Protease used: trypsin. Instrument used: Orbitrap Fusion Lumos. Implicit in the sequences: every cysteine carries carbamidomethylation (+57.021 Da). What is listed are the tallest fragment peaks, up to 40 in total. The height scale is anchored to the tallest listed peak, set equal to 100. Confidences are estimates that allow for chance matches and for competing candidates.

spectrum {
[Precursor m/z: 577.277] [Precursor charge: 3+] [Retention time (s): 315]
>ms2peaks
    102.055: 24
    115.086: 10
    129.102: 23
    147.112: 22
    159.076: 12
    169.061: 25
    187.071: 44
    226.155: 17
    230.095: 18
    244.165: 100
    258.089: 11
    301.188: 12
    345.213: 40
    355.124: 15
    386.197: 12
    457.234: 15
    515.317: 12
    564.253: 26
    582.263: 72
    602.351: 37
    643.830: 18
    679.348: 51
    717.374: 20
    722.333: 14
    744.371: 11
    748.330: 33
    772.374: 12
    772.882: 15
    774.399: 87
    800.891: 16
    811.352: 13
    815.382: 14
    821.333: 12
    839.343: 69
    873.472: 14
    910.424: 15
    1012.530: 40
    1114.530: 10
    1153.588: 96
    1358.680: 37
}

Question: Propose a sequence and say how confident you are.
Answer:
1. EGGEARPCVGDSAVTPK - very strong

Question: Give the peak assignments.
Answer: 147.11 [y1] | 244.17 [y2] | 345.21 [y3] | 515.32 [y5] | 602.35 [y6] | 717.37 [y7] | 774.40 [y8] | 873.47 [y9] | 643.83 [y12^2] | 679.35 [y13^2] | 772.37 [y15^2] | 800.89 [y16^2] | 187.07 [b2] | 129.10 [y1-18] | 226.16 [y2-18] | 169.06 [b2-18] | 355.12 [b4-18] | 582.26 [b6-18] | 839.34 [b8-18] | 102.06 [a1] | 159.08 [a2] | 230.10 [int(PC-28)] | 258.09 [int(PC)] | 772.88 [y15^2 isotope]